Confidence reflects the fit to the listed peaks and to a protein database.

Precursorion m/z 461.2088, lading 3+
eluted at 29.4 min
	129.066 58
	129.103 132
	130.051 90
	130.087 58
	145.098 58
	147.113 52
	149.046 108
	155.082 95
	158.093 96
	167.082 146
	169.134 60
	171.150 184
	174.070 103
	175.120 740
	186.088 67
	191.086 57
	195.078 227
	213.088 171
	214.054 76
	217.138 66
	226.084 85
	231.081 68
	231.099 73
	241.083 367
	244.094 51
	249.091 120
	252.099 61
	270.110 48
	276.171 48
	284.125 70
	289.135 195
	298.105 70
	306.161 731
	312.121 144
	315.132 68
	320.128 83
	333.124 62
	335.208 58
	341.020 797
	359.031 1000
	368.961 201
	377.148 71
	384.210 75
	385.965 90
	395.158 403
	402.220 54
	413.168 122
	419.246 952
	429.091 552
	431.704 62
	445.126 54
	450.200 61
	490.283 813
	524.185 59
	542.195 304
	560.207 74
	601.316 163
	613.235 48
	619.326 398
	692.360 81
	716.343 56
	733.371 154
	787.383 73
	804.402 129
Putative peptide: EEATM[Oxidation]ANEALMR (99%)
Modifications: oxidation on M5; Mass error: +2.3 ppm; Share of listed intensity explained: 50%; Backbone bonds with an ion: 7 of 11; Protein: Merlin (NF2, P35240); Residues: 365-376; Species: Homo sapiens; Precursor neutral mass: 1380.605 Da; Order not fixed by the main ion series: E1-M5
Peak annotations: 175.120 is y1, 306.161 is y2, 419.246 is y3, 490.283 is y4, 619.326 is y5, 733.371 is y6, 804.402 is y7, 158.093 is y1-NH3, 289.135 is y2-NH3, 402.220 is y3-NH3, 601.316 is y5-H2O, 716.343 is y6-NH3, 787.383 is y7-NH3, 241.083 is b2-H2O, 312.121 is b3-H2O, 413.168 is b4-H2O, 560.207 is b5-H2O, 231.099 is a2, 186.088 is int. AN, 226.084 is int. NE-H2O, 231.081 is int. TM[Oxidation]-H2O, 244.094 is int. NE, 249.091 is int. TM[Oxidation], 315.132 is int. ANE, 320.128 is int. ATM[Oxidation], 333.124 is int. M[Oxidation]AN

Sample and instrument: The material is from Homo sapiens. Protein cleavage by trypsin. The data were collected using HCD fragmentation.